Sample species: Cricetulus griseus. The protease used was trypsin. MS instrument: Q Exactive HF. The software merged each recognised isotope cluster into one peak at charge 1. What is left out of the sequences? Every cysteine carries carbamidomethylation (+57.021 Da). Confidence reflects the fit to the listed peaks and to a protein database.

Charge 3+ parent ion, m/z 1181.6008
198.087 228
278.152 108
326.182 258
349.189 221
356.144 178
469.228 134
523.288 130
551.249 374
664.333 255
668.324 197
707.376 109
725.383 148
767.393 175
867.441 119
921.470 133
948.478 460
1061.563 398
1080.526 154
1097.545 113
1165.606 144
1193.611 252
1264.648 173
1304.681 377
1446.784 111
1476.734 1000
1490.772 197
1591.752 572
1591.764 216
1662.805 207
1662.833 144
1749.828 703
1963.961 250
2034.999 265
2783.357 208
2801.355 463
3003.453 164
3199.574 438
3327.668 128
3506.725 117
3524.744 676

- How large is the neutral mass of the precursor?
  In daltons, 3541.781, from (m/z − 1.00728) × 3.

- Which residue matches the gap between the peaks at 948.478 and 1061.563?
  The residue mass of leucine or isoleucine (L/I) is 113.084, which matches the gap of 113.085.

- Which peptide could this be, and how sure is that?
  QSKPVTTPEEIAQVATISAN[+0.9840]GDKDIGNIISDAMK
Confidence in the match: very high

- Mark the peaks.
    278.152 y2 +MK
  349.189 y3 +A
  551.249 y5 +SD
  664.333 y6 +I
  948.478 y9 +GNI
  1061.563 y10 +I
  1304.681 y12 +KD
  1476.734 y14 +GD
  1591.764 y15 +N[+0.9840]
  1662.805 y16 +A
  1749.828 y17 +S
  1963.961 y19 +TI
  2034.999 y20 +A
  2801.355 y27
  3003.453 y29 +TT
  3199.574 y31 +PV
  3327.668 y32 +K
  1097.545 b10
  2783.357 y27-H2O
  198.087 b2-H2O
  326.182 b3-H2O
  523.288 b5-NH3
  725.383 b7-NH3
  1080.526 b10-NH3
  1193.611 b11-NH3
  1264.648 b12-NH3
  1490.772 b14-H2O
  356.144 internal PEE
  469.228 internal PEEI
  668.324 internal PEEIAQ

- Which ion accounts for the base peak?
  The peak at m/z 1476.734 comes from y14, that is, the last 14 residues (GDKDIGNIISDAMK), charge 1+.